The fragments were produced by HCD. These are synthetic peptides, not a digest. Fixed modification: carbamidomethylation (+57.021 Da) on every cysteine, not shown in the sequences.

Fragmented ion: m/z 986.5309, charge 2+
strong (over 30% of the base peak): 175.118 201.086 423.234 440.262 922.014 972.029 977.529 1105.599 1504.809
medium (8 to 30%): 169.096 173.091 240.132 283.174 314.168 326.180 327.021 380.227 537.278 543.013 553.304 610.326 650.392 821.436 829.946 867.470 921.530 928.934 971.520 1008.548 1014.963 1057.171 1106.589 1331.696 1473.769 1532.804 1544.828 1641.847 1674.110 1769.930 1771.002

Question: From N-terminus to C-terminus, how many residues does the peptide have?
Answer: It contains 20 residues.

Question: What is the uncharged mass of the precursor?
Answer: By the relation M = (m/z − 1.00728) × 2, M is 1971.047 Da.

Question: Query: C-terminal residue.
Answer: Arginine [R].

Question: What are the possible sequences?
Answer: EALPAAASRPSPSSPLPPAR, probability 0.99

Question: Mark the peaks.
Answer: {"y11": 1105.599, "y4-NH3": 423.234, "a16": 1504.809, "y4": 440.262, "y1": 175.118, "p-H2O^2": 977.529, "b2": 201.086, "y19^2": 922.014, "y3-NH3": 326.180, "internal PAA": 240.132, "b16": 1532.804, "b9": 867.470, "y17^2": 829.946, "y13-NH3": 1331.696, "y17-NH3": 1641.847, "internal PA": 169.096, "y6": 650.392, "b6": 553.304, "y9": 921.530, "y15-NH3": 1473.769, "b3": 314.168, "y17-NH3^2": 821.436, "y10": 1008.548, "a2": 173.091, "y16-NH3": 1544.828}

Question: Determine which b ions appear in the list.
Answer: b2, b3, b6, b9 and b16.

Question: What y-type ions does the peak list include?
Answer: y1, y4, y6, y9, y10, y11, y17 and y19.

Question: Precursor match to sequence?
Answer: Using the theoretical m/z of 986.5342, one obtains an error of -3.3 ppm.

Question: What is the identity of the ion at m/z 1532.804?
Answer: Ion b16 is the peak at m/z 1532.804: the first 16 residues (EALPAAASRPSPSSPL), charge 1+.